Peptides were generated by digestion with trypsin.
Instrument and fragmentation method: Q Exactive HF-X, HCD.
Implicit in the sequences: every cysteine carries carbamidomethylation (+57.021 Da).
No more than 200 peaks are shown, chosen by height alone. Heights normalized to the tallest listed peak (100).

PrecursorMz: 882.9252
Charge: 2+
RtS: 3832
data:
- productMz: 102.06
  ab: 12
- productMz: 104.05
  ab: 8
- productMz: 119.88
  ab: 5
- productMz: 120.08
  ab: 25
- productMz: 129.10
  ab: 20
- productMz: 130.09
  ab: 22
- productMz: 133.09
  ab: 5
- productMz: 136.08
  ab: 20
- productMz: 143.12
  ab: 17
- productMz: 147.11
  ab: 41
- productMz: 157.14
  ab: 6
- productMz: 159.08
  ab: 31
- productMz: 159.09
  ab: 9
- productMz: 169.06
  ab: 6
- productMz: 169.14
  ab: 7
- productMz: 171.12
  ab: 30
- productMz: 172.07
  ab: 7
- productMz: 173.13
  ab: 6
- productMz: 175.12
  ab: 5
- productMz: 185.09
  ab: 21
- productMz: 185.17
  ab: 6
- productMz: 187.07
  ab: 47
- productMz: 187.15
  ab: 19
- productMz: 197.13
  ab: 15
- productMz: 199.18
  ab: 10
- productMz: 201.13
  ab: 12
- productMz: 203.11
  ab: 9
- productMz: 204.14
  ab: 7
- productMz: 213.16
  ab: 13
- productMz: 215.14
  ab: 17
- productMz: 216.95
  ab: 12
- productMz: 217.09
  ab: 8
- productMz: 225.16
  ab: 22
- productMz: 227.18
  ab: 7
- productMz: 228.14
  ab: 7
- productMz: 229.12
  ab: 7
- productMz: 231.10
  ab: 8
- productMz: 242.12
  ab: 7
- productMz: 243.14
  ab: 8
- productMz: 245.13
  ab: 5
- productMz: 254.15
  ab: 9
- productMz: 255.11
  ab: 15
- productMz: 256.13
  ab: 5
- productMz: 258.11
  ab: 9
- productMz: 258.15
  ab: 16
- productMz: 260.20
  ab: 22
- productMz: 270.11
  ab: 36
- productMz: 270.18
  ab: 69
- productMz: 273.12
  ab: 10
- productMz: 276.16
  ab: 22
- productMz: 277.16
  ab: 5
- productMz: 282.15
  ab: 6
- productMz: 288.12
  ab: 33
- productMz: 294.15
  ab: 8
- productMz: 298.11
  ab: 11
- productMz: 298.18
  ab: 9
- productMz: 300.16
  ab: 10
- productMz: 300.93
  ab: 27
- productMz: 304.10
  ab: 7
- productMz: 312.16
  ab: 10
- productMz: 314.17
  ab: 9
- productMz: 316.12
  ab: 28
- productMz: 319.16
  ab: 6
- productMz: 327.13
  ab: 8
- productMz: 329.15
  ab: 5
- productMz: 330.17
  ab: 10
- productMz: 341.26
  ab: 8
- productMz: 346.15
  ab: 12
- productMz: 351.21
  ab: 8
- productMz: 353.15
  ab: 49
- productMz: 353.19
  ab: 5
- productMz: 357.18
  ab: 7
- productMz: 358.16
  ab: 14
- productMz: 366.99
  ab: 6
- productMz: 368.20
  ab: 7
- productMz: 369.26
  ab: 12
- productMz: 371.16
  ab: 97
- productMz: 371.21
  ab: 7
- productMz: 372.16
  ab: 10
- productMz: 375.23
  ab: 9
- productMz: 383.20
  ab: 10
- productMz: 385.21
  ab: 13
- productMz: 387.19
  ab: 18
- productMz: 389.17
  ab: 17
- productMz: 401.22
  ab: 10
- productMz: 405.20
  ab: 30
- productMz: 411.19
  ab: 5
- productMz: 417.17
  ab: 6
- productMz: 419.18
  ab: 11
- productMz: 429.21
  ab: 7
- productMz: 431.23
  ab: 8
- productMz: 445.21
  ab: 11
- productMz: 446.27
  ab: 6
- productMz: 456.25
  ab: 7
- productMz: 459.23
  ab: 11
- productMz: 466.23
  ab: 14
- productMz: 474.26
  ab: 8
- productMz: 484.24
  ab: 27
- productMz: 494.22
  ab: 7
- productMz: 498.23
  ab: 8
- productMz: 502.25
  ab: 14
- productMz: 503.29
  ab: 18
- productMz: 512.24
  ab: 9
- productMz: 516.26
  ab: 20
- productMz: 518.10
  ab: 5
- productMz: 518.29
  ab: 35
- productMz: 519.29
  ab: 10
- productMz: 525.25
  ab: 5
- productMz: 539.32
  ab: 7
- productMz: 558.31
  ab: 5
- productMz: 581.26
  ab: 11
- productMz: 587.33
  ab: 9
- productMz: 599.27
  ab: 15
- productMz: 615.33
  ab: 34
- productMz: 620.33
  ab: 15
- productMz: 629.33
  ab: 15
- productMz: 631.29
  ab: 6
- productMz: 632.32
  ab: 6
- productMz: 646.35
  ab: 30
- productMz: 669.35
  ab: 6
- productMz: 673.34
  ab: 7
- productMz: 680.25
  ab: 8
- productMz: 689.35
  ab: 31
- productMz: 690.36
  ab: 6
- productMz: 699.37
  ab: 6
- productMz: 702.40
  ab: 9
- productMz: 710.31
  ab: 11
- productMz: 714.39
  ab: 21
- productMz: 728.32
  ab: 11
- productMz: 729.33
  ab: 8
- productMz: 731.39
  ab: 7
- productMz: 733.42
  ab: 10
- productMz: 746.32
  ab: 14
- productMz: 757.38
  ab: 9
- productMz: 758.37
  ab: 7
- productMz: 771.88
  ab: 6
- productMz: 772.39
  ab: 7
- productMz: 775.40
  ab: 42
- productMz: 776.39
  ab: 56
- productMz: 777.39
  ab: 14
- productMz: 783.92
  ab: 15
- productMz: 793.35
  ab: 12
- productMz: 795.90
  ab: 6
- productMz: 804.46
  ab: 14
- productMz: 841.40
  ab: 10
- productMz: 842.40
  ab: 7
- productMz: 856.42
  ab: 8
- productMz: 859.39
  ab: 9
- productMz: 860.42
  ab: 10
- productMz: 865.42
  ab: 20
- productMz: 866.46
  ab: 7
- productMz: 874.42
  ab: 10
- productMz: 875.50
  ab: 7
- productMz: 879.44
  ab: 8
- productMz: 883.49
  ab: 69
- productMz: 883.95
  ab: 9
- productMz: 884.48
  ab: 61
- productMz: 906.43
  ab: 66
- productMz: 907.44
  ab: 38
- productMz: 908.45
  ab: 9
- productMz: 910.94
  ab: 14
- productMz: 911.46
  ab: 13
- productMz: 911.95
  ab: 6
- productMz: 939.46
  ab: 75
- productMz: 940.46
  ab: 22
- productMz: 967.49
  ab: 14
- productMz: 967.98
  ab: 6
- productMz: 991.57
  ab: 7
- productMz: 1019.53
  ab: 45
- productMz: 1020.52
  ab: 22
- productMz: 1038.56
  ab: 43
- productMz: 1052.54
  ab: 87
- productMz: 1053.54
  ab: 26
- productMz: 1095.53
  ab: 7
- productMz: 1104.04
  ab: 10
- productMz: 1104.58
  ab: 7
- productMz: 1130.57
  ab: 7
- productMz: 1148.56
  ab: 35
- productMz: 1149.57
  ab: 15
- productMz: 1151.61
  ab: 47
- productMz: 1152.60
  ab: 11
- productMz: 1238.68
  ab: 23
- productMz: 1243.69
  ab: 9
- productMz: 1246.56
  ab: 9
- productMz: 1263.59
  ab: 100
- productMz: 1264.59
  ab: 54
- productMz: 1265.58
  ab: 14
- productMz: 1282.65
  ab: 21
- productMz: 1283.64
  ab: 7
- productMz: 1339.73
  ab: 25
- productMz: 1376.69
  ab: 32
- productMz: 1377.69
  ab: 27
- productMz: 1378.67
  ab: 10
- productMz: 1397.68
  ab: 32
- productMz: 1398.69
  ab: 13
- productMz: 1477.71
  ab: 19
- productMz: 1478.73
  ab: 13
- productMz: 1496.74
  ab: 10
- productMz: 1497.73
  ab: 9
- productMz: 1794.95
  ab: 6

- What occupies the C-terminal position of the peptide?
  It is lysine (K).

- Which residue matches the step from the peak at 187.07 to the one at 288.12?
  The distance between the peaks is 101.05, which fits the residue mass of threonine (T), 101.05.

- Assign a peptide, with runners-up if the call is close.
  DATTLDELMEQLEEK (high)

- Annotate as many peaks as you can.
  102.06  imm E
104.05  imm M
129.10  y1-H2O
130.09  y1-NH3
147.11  y1
159.08  a2
169.06  b2-H2O
187.07  b2
258.15  y2-H2O
270.11  b3-H2O
276.16  y2
288.12  b3
312.16  int TLD-H2O
330.17  int TLD
358.16  int LDE
371.16  b4-H2O
372.16  b4-H2O isotope
387.19  y3-H2O
389.17  b4
405.20  y3
445.21  y7-NH3++
484.24  b5-H2O
502.25  b5
518.29  y4
519.29  y4 isotope
599.27  b6-H2O
629.33  y5-NH3
646.35  y5
728.32  b7-H2O
746.32  b7
757.38  y6-H2O
758.37  y6-NH3
775.40  y6
841.40  b8-H2O
874.42  precursor-NH3++
906.43  y7
907.44  y7 isotope
908.45  y7 2nd isotope
1019.53  y8
1020.52  y8 isotope
1130.57  y9-H2O
1148.56  y9
1149.57  y9 isotope
1246.56  y10-NH3
1263.59  y10
1264.59  y10 isotope
1376.69  y11
1377.69  y11 isotope
1477.71  y12